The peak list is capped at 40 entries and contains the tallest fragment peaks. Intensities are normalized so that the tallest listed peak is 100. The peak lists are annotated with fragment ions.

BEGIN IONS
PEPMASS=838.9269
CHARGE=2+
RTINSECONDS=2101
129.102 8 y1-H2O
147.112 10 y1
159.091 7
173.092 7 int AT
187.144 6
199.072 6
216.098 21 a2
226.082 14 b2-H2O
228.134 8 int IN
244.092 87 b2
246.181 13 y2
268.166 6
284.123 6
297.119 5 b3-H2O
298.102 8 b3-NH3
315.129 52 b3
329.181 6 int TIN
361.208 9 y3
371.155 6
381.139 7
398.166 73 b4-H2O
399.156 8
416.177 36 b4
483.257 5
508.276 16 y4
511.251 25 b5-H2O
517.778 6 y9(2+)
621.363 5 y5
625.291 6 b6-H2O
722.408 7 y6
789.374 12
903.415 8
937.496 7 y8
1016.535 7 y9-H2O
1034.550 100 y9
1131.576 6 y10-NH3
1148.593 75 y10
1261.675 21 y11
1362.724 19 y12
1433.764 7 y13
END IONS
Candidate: NEATINPTNTLFDVK
Match probability: 99%
Chemical formula: C73H117N19O26; Calculated mass: 1675.8417 Da; Error: -1.5 ppm; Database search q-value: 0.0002; From protein: Chaperonin protein BiP (BN1205_095730, A0A0F7V8D8); Residues: 92-106; Measured neutral mass: 1675.839 Da

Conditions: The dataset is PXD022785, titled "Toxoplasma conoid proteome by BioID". The sample material stems from Toxoplasma gondii RH. Recorded for this sample: strain: RH Δku80 TATi; material: tachyzoites; treatment: biotin; dose: 150 µM; time: 24 h; medium: ED1 medium in human foreskin fibroblasts; extract: streptavidin pulldown. Proteolytic enzyme: trypsin. The mass spectrometer was Q Exactive.